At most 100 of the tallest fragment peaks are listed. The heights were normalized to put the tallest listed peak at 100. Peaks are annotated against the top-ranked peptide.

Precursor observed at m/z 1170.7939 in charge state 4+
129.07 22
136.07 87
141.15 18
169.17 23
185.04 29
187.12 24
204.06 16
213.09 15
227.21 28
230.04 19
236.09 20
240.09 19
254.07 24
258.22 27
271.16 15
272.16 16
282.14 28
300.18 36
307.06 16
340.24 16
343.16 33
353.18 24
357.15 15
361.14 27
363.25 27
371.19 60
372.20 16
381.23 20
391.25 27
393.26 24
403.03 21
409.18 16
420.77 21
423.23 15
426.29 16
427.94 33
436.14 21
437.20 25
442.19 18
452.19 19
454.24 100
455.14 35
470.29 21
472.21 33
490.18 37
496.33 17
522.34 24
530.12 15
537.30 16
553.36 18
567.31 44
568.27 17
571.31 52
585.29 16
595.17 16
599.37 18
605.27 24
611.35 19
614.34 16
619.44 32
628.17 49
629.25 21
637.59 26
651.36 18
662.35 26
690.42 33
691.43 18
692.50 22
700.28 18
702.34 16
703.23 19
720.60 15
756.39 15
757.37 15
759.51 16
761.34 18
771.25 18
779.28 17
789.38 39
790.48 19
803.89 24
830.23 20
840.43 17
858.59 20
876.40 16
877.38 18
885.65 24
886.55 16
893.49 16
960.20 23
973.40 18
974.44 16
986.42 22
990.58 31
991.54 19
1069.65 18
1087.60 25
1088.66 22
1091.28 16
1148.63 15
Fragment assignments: nothing assigned
Proposed sequence: no reliable match

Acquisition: The sample derives from Mus musculus. Instrument | Orbitrap Fusion Lumos. Fragments were measured at unit resolution, so match them within 0.5 m/z.